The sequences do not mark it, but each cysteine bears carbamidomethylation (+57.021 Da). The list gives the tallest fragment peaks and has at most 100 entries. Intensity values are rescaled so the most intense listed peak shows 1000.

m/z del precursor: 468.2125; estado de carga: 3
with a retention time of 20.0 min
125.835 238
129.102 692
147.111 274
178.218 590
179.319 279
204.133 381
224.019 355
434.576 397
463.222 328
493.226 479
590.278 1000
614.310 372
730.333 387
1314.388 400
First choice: VMHSSPSSPSSDGK
Estimated probability: 90%
PTMs: none
Formula: C56H91N17O23S
Theoretical neutral mass: 1401.6194 Da
Precursor error: -2.7 ppm
Share of listed intensity explained: 46%
Source protein: Oxysterol-binding protein 2 (OSBP2, Q969R2)
Neutral mass: 1401.616 Da
Order not fixed by the main ion series: V1-S8, S10-D12
Annotation: {"y1-H2O": 129.10, "y1": 147.11, "y2": 204.13, "y5": 493.23, "y6": 590.28}

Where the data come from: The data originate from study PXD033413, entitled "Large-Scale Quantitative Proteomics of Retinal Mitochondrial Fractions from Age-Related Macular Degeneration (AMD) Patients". The biological source of the sample is Homo sapiens. Recorded for this sample: material: retinal pigment epithelium, organelle-enriched fraction; clinical group: no AMD (Minnesota Grading System stage 1). Proteolysis was carried out with trypsin. The spectra were recorded on Orbitrap Fusion Lumos.